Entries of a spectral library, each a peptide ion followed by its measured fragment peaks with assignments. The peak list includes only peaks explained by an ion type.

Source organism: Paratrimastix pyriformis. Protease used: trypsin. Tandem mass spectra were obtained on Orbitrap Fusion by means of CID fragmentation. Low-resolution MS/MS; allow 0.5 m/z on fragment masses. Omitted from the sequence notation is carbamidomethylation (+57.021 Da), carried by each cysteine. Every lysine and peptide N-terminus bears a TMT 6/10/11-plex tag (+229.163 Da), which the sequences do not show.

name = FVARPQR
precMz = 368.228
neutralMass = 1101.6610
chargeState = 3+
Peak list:
548.4(35)[b3 isotope] 547.3(199)[b3] 476.2(470)[b2] 464.9(783)[b6++] 400.4(999)[y3] 377.2(220)[b1] 362.4(245)[precursor-H2O+++] 352.3(699)[b4++] 303.2(63)[y2] 175.2(316)[y1]
158.1(81)[y1-NH3]
Estimated confidence: firm